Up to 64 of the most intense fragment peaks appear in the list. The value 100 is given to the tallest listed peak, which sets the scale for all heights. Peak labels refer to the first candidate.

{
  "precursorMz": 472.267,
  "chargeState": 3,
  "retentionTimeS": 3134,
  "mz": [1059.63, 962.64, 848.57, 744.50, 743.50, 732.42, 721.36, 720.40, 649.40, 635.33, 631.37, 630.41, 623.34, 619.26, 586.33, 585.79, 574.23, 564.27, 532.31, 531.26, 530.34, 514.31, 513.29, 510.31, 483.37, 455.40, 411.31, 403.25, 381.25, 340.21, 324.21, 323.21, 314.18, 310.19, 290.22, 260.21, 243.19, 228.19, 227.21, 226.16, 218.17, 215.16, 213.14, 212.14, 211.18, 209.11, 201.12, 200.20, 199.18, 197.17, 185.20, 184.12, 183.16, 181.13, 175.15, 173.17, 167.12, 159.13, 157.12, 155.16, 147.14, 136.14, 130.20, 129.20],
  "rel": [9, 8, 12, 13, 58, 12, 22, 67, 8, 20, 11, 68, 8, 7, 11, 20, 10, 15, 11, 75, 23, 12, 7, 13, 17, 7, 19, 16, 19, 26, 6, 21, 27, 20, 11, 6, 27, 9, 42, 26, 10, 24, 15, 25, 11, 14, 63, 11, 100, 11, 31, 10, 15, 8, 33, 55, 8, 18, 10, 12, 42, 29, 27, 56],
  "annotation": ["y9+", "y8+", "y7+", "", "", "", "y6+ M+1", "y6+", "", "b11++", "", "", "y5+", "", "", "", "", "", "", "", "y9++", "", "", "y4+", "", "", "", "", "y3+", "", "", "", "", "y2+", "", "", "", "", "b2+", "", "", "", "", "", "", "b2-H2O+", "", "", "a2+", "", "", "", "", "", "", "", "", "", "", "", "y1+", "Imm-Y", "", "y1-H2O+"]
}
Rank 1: LLEPNKPIEAYK
Certainty: 99%
Calculated mass: 1413.7868 Da; Bonds covered: 10 of 11; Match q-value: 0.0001; Protein: E1 ubiquitin-activating enzyme (AB1Y20_016609, A0AB34IAK8)

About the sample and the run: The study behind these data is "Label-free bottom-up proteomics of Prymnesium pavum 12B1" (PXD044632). Sampled organism(s): Prymnesium parvum. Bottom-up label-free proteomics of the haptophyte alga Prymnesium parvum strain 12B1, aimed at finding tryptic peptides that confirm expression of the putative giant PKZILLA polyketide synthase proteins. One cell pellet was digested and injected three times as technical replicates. Recorded for this sample: strain: 12B1; material: lyophilized cell pellet; extract: tryptic peptides (urea/SDS lysate). Enzymatic digestion was performed using trypsin. Spectra from Orbitrap Fusion, fragmentation method HCD. MS2 resolution: low (0.5 m/z tolerance).